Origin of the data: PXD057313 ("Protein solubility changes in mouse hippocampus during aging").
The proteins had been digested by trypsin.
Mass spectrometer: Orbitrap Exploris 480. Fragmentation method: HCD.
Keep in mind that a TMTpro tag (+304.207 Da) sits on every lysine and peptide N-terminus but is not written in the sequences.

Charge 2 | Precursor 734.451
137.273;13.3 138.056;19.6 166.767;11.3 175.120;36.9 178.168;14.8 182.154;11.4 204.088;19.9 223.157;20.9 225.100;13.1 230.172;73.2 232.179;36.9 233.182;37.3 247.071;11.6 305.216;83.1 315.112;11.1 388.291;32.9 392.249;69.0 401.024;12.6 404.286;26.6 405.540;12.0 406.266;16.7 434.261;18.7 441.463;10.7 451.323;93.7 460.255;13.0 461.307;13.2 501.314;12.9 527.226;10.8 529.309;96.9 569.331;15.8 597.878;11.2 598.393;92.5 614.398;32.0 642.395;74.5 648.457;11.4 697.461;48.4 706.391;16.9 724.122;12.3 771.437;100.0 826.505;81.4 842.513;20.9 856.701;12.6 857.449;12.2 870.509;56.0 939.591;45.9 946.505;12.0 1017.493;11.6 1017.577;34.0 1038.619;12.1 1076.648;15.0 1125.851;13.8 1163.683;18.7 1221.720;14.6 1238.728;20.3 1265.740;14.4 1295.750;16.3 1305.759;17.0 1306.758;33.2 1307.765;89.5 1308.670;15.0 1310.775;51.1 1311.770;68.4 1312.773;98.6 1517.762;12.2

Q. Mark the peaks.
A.
  305.216 cleaved tag
  392.249 b1
  451.323 y1
  501.314 a2
  529.309 b2
  598.393 y2
  614.398 a3
  642.395 b3
  697.461 y3
  771.437 b4
  826.505 y4
  842.513 a5
  870.509 b5
  939.591 y5
  1017.577 b6
  1076.648 y6

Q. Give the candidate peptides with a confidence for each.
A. SHIEVFK
Confidence: 99%